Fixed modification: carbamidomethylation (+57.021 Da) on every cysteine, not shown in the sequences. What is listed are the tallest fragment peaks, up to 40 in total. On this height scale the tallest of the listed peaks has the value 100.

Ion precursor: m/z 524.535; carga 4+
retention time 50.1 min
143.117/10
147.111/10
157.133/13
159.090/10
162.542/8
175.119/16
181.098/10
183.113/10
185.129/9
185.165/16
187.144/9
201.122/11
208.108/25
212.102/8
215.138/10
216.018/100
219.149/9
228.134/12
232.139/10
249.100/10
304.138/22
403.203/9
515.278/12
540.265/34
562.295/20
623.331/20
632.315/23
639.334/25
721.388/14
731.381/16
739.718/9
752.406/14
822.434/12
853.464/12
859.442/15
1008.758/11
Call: VFRDNVQLAAQTLVHNGGR (very high)
Molecular formula: C90H147N31O27
Matched intensity: 35%
Cleavages seen: 11 of 18
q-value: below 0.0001
Protein match: NEDD8 ultimate buster 1 (NUB1, Q8MJ87)
Order taken from the database: V1-N5, A9-Q11, N16-G17
Assignments:
175.119 → y1
219.149 → a2
232.139 → y2
403.203 → y4
540.265 → y5
562.295 → y11 2+
632.315 → b5
639.334 → y6
731.381 → b6
752.406 → y7
853.464 → y8
859.442 → b7

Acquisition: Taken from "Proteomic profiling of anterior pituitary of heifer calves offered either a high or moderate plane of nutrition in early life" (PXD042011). The specimen is from Bos taurus. Conditions of this sample: material: anterior pituitary; time: 21 weeks of age. Protease used: trypsin. The mass spectrometer used was Q Exactive HF, with HCD as the fragmentation method.